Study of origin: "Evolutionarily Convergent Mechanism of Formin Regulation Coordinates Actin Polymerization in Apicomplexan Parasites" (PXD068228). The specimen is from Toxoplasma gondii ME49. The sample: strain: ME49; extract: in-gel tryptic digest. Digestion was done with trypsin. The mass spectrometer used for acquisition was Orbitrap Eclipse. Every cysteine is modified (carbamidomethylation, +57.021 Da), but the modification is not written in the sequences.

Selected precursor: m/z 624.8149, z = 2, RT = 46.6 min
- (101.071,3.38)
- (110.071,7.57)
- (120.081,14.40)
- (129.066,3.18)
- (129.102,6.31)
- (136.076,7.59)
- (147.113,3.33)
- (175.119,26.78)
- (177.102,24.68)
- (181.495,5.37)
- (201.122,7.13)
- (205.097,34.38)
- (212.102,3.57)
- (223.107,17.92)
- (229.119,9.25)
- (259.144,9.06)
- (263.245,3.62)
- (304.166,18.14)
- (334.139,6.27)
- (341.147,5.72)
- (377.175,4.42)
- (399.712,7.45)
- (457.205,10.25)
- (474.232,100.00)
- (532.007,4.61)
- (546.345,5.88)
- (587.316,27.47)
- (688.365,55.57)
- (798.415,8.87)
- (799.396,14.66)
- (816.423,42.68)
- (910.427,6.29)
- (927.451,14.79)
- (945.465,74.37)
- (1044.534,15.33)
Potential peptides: {"GFVEQTLPSDR": "confident, 99%"}
PTMs: none
Chemical formula: C54H85N15O19
Bond coverage: 8 of 10
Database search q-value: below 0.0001
Precursor neutral mass: 1247.615 Da
Annotation:
101.071 → Q immonium
120.081 → F immonium
175.119 → y1
177.102 → a2
201.122 → internal VE-CO
205.097 → b2
229.119 → internal VE
304.166 → b3
377.175 → y3
399.712 → y7-H2O^2+
457.205 → y4-NH3
474.232 → y4
587.316 → y5
688.365 → y6
798.415 → y7-H2O
799.396 → y7-NH3
816.423 → y7
927.451 → y8-H2O
945.465 → y8
1044.534 → y9